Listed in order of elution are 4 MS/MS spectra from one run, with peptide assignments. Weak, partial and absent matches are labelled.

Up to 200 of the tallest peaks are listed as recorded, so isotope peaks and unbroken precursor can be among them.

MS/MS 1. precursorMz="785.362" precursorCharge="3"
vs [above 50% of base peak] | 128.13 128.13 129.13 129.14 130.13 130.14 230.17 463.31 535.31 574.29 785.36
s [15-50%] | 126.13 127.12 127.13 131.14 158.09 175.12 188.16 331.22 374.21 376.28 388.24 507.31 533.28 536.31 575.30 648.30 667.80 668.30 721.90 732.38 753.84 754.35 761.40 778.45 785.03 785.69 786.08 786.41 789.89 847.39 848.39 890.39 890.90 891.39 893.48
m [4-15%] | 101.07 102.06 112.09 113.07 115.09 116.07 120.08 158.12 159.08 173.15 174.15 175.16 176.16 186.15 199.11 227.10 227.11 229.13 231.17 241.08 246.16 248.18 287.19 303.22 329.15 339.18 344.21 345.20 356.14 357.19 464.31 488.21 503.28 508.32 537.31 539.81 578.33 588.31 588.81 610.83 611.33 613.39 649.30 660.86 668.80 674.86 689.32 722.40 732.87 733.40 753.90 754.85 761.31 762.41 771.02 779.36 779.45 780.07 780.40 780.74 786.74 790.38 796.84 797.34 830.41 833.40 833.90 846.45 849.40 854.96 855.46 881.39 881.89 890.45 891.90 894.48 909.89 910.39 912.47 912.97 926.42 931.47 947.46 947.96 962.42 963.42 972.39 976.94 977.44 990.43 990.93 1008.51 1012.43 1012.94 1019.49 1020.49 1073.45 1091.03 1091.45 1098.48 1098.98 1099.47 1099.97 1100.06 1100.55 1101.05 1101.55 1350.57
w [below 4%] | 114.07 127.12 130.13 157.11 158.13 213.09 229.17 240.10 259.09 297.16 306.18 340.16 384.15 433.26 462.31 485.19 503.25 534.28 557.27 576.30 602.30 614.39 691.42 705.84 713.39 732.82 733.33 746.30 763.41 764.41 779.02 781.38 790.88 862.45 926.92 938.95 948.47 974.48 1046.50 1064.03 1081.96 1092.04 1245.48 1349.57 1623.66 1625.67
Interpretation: [TMT6plex]-TGFPEEESREDGTDAEQAR isolated at M+1 - 90%
Identified fragments:
175.12	y(1)
246.16	y(2)
374.21	y(3)
503.25	y(4)
574.29	y(5)
689.32	y(6)
847.39	y(8)
962.42	y(9)
1091.45	y(10)
667.80	y(12)++
796.84	y(14)++
909.89	y(16)++
331.22	b(1)
388.24	b(2)
535.31	b(3)
761.40	b(5)
1019.49	b(7)
753.84	b(11)++
890.39	b(14)++
990.43	b(16)++
157.11	y(1)-H2O
158.09	y(1)-NH3
229.13	y(2)-NH3
357.19	y(3)-NH3
557.27	y(5)-NH3
1073.45	y(10)-H2O
881.39	b(14)-H2O++
303.22	a(1)
507.31	a(3)
733.40	a(5)
779.02	precursor-H2O+++
779.36	precursor-NH3+++
785.03	precursor+++
329.15	internal-AEQ
356.14	internal-PEE
485.19	internal-PEEE
488.21	internal-SRED
101.07	imm(Q)
102.06	imm(E)
112.09	imm(R-NH3)
120.08	imm(F)
230.17	cleaved tag
126.13	reporter
127.12	reporter
127.12	reporter
127.13	reporter
128.13	reporter
128.13	reporter
129.13	reporter
129.14	reporter
130.13	reporter
130.13	reporter
130.14	reporter
131.14	reporter
231.17	cleaved tag iso1
508.32	a(3) iso1
536.31	b(3) iso1
537.31	b(3) iso2
575.30	y(5) iso1
576.30	y(5) iso2
668.30	y(12)++ iso1
668.80	y(12)++ iso2
754.35	b(11)++ iso1
754.85	b(11)++ iso2
762.41	b(5) iso1
763.41	b(5) iso2
785.36	precursor+++ iso1
785.69	precursor+++ iso2
797.34	y(14)++ iso1
848.39	y(8) iso1
849.40	y(8) iso2
881.89	b(14)-H2O++ iso1
890.90	b(14)++ iso1
910.39	y(16)++ iso1
963.42	y(9) iso1
990.93	b(16)++ iso1
1020.49	b(7) iso1

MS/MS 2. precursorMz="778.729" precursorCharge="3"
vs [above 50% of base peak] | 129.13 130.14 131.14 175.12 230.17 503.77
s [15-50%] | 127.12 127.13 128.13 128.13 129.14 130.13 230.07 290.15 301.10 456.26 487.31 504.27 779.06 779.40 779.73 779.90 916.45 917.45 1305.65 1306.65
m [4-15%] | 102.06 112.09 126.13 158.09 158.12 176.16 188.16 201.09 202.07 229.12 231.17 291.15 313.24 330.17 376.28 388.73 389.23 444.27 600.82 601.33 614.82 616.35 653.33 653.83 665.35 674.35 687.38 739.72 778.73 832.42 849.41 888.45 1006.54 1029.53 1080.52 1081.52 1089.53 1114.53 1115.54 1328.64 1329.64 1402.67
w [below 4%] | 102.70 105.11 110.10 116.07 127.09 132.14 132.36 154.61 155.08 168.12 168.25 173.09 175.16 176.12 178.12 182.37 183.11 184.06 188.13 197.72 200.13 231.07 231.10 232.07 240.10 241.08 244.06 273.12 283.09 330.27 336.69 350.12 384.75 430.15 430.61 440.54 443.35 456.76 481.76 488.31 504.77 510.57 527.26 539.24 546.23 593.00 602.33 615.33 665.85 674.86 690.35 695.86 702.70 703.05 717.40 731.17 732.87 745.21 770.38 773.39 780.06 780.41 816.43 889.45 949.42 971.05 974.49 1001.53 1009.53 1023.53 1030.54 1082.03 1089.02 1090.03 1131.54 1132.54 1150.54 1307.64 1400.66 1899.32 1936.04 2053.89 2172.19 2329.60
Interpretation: [TMT6plex]-EAEEK[Succinyl]LPSDTEK[TMT6plex]EDR - 90%
Identified fragments:
175.12	y(1)
290.15	y(2)
388.73	y(4)++
1006.54	y(6)
503.77	y(6)++
1305.65	y(9)
653.33	y(9)++
888.45	y(12)++
916.45	b(5)
1029.53	b(6)
1328.64	b(9)
158.09	y(1)-NH3
273.12	y(2)-NH3
1001.53	a(6)
778.73	precursor+++
602.33	internal-K[TMT6plex]ED
616.35	internal-EK[TMT6plex]E
717.40	internal-TEK[TMT6plex]E
102.06	imm(E)
112.09	imm(R-NH3)
230.17	cleaved tag
126.13	reporter
127.12	reporter
127.13	reporter
128.13	reporter
128.13	reporter
129.13	reporter
129.14	reporter
130.13	reporter
130.14	reporter
131.14	reporter
132.14	reporter iso1
176.12	y(1) iso1
231.17	cleaved tag iso1
291.15	y(2) iso1
389.23	y(4)++ iso1
504.27	y(6)++ iso1
504.77	y(6)++ iso2
917.45	b(5) iso1
1306.65	y(9) iso1
1307.64	y(9) iso2
1329.64	b(9) iso1

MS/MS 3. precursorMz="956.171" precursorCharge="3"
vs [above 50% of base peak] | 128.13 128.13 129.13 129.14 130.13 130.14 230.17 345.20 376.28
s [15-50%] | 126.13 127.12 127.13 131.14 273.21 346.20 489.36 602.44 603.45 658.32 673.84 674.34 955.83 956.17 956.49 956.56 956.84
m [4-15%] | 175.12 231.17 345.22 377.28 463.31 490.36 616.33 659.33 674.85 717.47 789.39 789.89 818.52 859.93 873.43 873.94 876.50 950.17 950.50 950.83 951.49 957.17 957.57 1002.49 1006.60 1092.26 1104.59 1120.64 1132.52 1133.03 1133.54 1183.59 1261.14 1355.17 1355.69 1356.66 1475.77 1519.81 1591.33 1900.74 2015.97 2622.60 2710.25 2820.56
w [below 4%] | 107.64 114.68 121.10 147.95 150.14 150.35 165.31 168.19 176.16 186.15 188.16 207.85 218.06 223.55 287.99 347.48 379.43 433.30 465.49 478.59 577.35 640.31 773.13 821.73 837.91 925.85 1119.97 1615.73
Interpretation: [TMT6plex]-DPTDESK[TMT6plex]DSSGPANSTTDLLK[TMT6plex] isolated at M+1 - 99%
Identified fragments:
376.28	y(1)
489.36	y(2)
602.44	y(3)
717.47	y(4)
818.52	y(5)
1006.60	y(7)
1120.64	y(8)
1519.81	y(13)
1104.59	y(17)++
345.20	b(1)
658.32	b(4)
616.33	b(7)++
673.84	b(8)++
789.39	b(11)++
837.91	b(12)++
873.43	b(13)++
1132.52	b(18)++
640.31	b(4)-H2O
950.17	precursor-NH3+++
955.83	precursor+++
230.17	cleaved tag
126.13	reporter
127.12	reporter
127.13	reporter
128.13	reporter
128.13	reporter
129.13	reporter
129.14	reporter
130.13	reporter
130.14	reporter
131.14	reporter
231.17	cleaved tag iso1
346.20	b(1) iso1
377.28	y(1) iso1
490.36	y(2) iso1
603.45	y(3) iso1
659.33	b(4) iso1
674.34	b(8)++ iso1
789.89	b(11)++ iso1
873.94	b(13)++ iso1
950.50	precursor-NH3+++ iso1
950.83	precursor-NH3+++ iso2
956.17	precursor+++ iso1
1133.03	b(18)++ iso1
1133.54	b(18)++ iso2

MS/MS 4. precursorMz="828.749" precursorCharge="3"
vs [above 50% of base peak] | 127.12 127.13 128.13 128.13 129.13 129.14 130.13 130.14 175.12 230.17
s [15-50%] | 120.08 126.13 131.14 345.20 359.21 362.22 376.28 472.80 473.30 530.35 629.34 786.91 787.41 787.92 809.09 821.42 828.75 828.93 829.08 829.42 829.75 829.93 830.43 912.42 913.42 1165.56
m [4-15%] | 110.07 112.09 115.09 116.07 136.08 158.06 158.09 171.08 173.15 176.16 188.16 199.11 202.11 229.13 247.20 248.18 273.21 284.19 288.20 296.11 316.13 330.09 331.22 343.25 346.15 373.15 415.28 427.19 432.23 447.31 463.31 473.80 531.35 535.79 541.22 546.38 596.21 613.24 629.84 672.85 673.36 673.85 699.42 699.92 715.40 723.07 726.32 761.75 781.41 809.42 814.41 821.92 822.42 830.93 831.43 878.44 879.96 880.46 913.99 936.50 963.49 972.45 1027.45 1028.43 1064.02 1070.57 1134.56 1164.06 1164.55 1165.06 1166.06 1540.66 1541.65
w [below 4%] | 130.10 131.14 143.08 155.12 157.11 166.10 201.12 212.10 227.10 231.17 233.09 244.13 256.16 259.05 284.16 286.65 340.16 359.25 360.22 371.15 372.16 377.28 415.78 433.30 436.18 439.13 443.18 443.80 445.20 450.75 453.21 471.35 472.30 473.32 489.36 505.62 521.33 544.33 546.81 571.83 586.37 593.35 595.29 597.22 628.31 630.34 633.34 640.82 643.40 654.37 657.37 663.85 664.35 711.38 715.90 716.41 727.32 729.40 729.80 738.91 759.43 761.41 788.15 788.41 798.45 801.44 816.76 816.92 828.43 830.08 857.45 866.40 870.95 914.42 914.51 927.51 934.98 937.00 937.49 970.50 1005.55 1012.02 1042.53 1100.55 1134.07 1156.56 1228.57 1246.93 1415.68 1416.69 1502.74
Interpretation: [TMT6plex]-ELK[TMT6plex]DSED[Dehydrated]SLDSVLC[Carbamidomethyl]YDR - 60%; alternatively [TMT6plex]-ELK[TMT6plex]DS[Dehydrated]EDSLDSVLC[Carbamidomethyl]YDR - 20%; alternatively [TMT6plex]-ELK[TMT6plex]DSE[Dehydrated]DSLDSVLC[Carbamidomethyl]YDR - 10%
Identified fragments (top candidate):
175.12	y(1)
453.21	y(3)
613.24	y(4)
726.32	y(5)
912.42	y(7)
1027.45	y(8)
1540.66	y(13)
359.21	b(1)
472.30	b(2)
415.28	b(3)++
472.80	b(4)++
629.34	b(7)++
672.85	b(8)++
729.40	b(9)++
786.91	b(10)++
879.96	b(12)++
936.50	b(13)++
157.11	y(1)-H2O
158.09	y(1)-NH3
436.18	y(3)-NH3
596.21	y(4)-NH3
571.83	b(6)-H2O++
663.85	b(8)-H2O++
821.42	b(11)-H2O++
870.95	b(12)-H2O++
331.22	a(1)
828.75	precursor+++
439.13	internal-C[Carbamidomethyl]YD
586.37	internal-LK[TMT6plex]D
112.09	imm(R-NH3)
136.08	imm(Y)
230.17	cleaved tag
126.13	reporter
127.12	reporter
127.13	reporter
128.13	reporter
128.13	reporter
129.13	reporter
129.14	reporter
130.13	reporter
130.14	reporter
131.14	reporter
131.14	reporter
231.17	cleaved tag iso1
360.22	b(1) iso1
415.78	b(3)++ iso1
473.30	b(4)++ iso1
473.80	b(4)++ iso2
597.22	y(4)-NH3 iso1
629.84	b(7)++ iso1
630.34	b(7)++ iso2
664.35	b(8)-H2O++ iso1
673.36	b(8)++ iso1
673.85	b(8)++ iso2
727.32	y(5) iso1
787.41	b(10)++ iso1
787.92	b(10)++ iso2
788.41	b(10)++ iso3
821.92	b(11)-H2O++ iso1
822.42	b(11)-H2O++ iso2
829.08	precursor+++ iso1
829.42	precursor+++ iso2
880.46	b(12)++ iso1
913.42	y(7) iso1
914.42	y(7) iso2
937.00	b(13)++ iso1
1541.65	y(13) iso1

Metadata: Sample organism: Mus musculus. Digest: trypsin. The peptide ions were fragmented by HCD; the mass spectrometer was Q Exactive.